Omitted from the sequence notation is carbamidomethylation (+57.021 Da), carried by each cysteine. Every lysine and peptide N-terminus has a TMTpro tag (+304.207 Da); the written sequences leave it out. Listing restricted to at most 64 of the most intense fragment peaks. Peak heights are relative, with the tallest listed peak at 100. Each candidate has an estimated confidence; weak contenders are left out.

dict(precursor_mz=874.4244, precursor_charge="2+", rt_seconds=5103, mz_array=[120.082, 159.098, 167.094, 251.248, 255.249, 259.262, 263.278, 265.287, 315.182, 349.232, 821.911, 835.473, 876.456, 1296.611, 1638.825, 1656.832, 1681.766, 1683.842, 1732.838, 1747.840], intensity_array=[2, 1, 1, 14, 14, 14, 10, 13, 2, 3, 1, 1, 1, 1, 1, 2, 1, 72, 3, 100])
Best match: M[+15.9949]GLAMGSAGGASFDR - toss-up, 55%
Annotated peaks: 1747.840 -> p | 120.082 -> immonium F | 1296.611 -> y14

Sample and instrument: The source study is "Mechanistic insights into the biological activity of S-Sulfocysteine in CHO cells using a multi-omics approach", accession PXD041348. The sample was taken from Cricetulus griseus. Experimental condition: run type: fraction series; strain: CHO-K1 GS; material: cells; extract: tryptic peptides, high pH reversed-phase fraction; fraction: fraction 3. Cleaved with trypsin. Measured on timsTOF Pro.